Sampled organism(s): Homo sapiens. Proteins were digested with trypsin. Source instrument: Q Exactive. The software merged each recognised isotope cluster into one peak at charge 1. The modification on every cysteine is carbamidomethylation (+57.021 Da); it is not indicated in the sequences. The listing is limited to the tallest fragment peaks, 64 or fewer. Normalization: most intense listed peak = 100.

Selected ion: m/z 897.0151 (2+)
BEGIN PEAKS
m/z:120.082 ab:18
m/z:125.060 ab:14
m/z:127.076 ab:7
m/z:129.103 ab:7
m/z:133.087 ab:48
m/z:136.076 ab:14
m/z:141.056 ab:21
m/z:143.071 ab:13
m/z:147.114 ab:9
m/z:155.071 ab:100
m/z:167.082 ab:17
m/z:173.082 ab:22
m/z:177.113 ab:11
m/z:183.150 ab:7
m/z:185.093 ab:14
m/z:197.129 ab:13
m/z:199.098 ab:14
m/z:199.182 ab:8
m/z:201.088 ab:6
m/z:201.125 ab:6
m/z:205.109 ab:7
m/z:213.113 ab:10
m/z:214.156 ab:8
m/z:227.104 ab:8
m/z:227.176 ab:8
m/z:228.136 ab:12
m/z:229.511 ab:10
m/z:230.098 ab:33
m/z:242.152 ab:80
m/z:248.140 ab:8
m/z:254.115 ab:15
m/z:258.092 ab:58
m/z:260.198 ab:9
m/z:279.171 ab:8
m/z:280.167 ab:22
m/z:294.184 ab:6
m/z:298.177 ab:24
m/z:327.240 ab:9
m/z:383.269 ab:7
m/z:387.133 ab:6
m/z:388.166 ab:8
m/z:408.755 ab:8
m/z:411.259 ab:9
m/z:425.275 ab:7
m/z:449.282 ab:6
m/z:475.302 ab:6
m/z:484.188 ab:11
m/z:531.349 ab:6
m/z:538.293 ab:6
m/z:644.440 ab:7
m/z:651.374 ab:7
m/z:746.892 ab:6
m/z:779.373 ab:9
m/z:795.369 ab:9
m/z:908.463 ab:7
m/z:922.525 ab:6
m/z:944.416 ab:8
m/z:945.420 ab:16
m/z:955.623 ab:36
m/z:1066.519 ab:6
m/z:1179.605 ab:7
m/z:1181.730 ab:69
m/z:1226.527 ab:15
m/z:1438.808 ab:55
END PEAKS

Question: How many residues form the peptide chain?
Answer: It contains 17 residues.

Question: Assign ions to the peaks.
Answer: 129.103 y1-H2O, 147.114 y1, 214.156 a3, 242.152 b3, 260.198 y2, 387.133 internal CPE, 484.188 internal PCPE, 531.349 y5, 538.293 internal PEPTI, 644.440 y6, 651.374 internal PEPTII, 955.623 y9, 1181.730 y11, 1438.808 y13

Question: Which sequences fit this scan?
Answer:
  AGLLPCPEPTIISAILK	0.99

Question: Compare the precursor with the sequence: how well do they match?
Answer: The computed m/z is 897.0157; the error is therefore -0.7 ppm.

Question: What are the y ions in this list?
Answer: y1, y2, y5, y6, y9, y11 and y13.